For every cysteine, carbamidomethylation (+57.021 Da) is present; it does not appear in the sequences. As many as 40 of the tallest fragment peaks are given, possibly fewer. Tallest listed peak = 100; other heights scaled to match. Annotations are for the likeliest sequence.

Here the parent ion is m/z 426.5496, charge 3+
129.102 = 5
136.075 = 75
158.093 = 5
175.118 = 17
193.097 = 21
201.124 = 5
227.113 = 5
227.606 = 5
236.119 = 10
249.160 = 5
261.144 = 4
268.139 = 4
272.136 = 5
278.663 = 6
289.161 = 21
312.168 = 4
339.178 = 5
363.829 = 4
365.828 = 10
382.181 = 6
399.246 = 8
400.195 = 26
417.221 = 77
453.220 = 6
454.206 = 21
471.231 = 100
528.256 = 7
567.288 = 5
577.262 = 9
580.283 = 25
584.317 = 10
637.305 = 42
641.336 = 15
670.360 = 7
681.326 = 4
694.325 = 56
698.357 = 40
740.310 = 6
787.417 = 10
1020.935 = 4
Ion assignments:
175.12	y1+
289.16	y2+
417.22	y3+
580.28	y4+
637.31	y5+
694.33	y6+
471.23	b4+
236.12	b4++
584.32	b5+
641.34	b6+
698.36	b7+
158.09	y1-NH3+
272.14	y2-NH3+
400.20	y3-NH3+
268.14	b2-NH3+
339.18	b3-NH3+
453.22	b4-H2O+
454.21	b4-NH3+
227.11	b4-H2O++
227.61	b4-NH3++
567.29	b5-NH3+
312.17	b6-H2O++
681.33	b7-NH3+
670.36	a7+
136.08	Y immonium
Suggested sequence: QRADLGGYQNR
Probability: 99%
Elemental formula: C52H84N20O18 | Precursor mass error: -0.2 ppm | Explained intensity: 84% | Bond coverage: 7 of 10 | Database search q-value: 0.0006

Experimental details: Protease for the digest: trypsin. Which instrument? LTQ Orbitrap. Charge deconvolution was applied to those fragments whose charge was readable.